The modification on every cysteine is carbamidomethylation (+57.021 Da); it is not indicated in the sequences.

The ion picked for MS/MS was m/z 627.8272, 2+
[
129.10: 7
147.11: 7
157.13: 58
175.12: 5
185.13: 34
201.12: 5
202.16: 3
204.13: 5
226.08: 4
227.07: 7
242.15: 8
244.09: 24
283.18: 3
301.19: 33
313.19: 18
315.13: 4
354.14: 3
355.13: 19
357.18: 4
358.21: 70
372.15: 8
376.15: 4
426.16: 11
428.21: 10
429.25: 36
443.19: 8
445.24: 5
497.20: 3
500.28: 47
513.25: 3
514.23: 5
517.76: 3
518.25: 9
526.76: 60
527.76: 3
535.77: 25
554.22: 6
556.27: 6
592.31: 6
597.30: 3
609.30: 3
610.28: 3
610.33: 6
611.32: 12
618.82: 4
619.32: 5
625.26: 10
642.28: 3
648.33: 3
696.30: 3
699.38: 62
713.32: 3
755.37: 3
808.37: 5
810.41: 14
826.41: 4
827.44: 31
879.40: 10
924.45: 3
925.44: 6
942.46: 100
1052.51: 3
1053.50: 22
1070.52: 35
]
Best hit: ALQDQAQAAGPGK
Confidence in the match: confident
Mods: none
Chemical formula: C52H87N17O19
Theoretical neutral mass: 1253.6364 Da
Cleavages seen: 11 of 12
Neutral mass: 1253.640 Da
Peak assignments:
[
129.10: 7 y1-H2O
147.11: 7 y1
157.13: 58 a2
175.12: 5 unassigned
185.13: 34 b2
201.12: 5 unassigned
202.16: 3 unassigned
204.13: 5 y2
226.08: 4 unassigned
227.07: 7 unassigned
242.15: 8 int LQ
244.09: 24 int QD
283.18: 3 y3-H2O
301.19: 33 y3
313.19: 18 b3
315.13: 4 int DQA
354.14: 3 unassigned
355.13: 19 unassigned
357.18: 4 int LQD
358.21: 70 y4
372.15: 8 int QDQ
376.15: 4 unassigned
426.16: 11 unassigned
428.21: 10 b4
429.25: 36 y5
443.19: 8 int QDQA
445.24: 5 unassigned
497.20: 3 unassigned
500.28: 47 y6
513.25: 3 unassigned
514.23: 5 unassigned
517.76: 3 unassigned
518.25: 9 unassigned
526.76: 60 y11-H2O^2
527.76: 3 unassigned
535.77: 25 y11^2
554.22: 6 unassigned
556.27: 6 b5
592.31: 6 y12^2
597.30: 3 unassigned
609.30: 3 b6-H2O
610.28: 3 b6-NH3
610.33: 6 unassigned
611.32: 12 y7-NH3
618.82: 4 prec-H2O^2
619.32: 5 prec-NH3^2
625.26: 10 unassigned
642.28: 3 unassigned
648.33: 3 unassigned
696.30: 3 unassigned
699.38: 62 y8
713.32: 3 unassigned
755.37: 3 b7
808.37: 5 unassigned
810.41: 14 y9-NH3
826.41: 4 b8
827.44: 31 y9
879.40: 10 unassigned
924.45: 3 y10-H2O
925.44: 6 y10-NH3
942.46: 100 y10
1052.51: 3 y11-H2O
1053.50: 22 y11-NH3
1070.52: 35 y11
]

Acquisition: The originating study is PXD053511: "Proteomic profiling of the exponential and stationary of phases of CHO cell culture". Biological source: Cricetulus griseus. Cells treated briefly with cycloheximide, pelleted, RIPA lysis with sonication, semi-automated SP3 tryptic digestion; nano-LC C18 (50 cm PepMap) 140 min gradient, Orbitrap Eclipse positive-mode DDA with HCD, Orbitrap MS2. Sample details: strain: CHO-K1GS (non-antibody producing); material: cell pellet; medium: CD FortiCHO with 4 mM L-glutamine; treatment: cycloheximide before harvest; dose: 100 µg/ml for 5 min; time: 96 h (exponential phase). The peptides result from digestion with trypsin. Measured on Orbitrap Eclipse (HCD).